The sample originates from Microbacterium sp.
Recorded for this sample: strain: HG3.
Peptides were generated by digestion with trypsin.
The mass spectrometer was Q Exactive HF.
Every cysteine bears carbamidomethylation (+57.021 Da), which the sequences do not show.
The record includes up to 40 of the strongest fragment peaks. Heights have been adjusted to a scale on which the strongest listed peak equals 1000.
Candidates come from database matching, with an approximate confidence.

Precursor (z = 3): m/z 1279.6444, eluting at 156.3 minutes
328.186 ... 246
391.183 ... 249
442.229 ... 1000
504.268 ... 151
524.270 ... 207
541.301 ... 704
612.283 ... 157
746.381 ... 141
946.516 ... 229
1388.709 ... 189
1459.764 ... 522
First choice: DLVNVPAEWQSPAQLAQSAADSVADLDVTVEILDEK
Posterior probability: 90%
Mods: none
Formula: C167H266N42O61
Share of listed intensity explained: 100%
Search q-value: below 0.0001
Precursor neutral mass: 3835.911 Da
Stretches of unproven order: D1-V3, P6-V23, D25-V28, T29-V30, E31-I32, D34-K36
Assignments: 328.186 b3; 391.183 y3; 442.229 b4; 504.268 y4; 524.270 b5-NH3; 541.301 b5; 612.283 int PAEWQ; 746.381 y6; 946.516 y8; 1388.709 y12; 1459.764 y13